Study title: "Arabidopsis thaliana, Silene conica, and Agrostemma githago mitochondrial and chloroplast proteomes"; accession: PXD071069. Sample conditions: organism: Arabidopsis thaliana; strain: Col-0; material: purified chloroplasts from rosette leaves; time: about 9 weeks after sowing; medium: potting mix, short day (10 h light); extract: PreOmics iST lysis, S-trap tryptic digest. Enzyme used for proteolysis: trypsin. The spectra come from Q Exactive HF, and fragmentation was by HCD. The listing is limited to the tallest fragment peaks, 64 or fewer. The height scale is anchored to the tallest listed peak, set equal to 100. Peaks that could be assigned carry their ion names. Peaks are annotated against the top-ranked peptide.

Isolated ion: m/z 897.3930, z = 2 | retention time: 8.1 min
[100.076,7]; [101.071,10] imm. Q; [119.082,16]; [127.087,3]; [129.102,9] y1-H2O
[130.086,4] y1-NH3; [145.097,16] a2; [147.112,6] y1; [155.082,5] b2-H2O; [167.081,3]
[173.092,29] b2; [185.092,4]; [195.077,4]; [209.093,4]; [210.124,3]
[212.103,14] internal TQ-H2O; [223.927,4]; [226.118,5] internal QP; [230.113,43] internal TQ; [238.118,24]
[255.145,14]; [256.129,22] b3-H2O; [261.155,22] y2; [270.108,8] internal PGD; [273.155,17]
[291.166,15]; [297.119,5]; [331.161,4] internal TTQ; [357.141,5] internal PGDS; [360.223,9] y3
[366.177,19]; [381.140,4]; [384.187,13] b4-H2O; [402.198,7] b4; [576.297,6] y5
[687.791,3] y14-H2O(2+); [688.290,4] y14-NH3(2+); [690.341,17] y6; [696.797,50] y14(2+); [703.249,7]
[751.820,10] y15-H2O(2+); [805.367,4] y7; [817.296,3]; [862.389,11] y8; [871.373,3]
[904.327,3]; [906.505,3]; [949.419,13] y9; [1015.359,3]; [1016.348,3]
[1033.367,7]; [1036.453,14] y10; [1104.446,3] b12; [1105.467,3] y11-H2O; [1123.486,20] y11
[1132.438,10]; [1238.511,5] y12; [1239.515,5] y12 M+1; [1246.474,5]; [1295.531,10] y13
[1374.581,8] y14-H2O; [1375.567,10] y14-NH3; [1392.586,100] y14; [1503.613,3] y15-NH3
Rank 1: ATTQPGDSSSGDNSEVNK
Probability correct: 99%
Formula: C69H112N22O34; Precursor error: +0.2 ppm; Matched intensity: 73%; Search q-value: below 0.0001